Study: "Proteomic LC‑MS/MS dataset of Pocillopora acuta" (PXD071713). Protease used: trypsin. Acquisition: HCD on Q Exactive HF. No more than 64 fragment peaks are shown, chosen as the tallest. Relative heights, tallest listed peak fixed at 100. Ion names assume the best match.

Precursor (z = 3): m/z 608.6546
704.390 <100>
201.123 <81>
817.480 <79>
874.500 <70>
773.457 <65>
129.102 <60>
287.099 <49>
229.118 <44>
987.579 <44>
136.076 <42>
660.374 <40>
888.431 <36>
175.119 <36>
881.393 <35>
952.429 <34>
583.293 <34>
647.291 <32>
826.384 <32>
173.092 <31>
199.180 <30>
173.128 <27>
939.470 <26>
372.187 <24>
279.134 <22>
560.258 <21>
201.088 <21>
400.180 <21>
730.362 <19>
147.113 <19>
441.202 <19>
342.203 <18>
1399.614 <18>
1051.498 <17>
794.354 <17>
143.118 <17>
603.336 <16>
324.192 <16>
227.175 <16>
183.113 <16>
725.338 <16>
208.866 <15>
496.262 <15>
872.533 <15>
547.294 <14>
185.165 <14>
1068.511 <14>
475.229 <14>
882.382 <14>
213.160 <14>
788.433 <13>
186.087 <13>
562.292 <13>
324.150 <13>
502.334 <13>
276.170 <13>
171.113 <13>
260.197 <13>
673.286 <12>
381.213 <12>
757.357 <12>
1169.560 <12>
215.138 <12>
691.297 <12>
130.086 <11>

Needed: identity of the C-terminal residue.
Arginine [R].

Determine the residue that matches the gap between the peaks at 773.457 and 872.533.
The difference is 99.076, which corresponds to valine (V), residue mass 99.068.

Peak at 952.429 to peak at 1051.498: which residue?
The residue matching the gap of 99.069 is valine (V), residue mass 99.068.

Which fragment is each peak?
773.457 b7; 129.102 a2; 660.374 b6; 888.431 y8-CH4SO; 175.119 y1; 881.393 y7; 952.429 y8; 583.293 y5-CH4SO; 647.291 y5; 560.258 y4; 730.362 y6-CH4SO; 441.202 y7 2+; 342.203 int(DII); 1051.498 y9; 794.354 y6; 496.262 y4-CH4SO; 872.533 b8; 547.294 b5; 324.150 y5 2+; 276.170 y2

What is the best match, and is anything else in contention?
VGFKDIIVASFSHM(+15.99)TR
Reliability: almost certain
Other possibilities: -
Likely interfering peptide: ISLLDDTELTC(+57.02)DFKR [z=3] - 201.123 b2; 725.338 y5; 826.384 y6; 939.470 y7; 1068.511 y8; 1169.560 y9; 1399.614 y11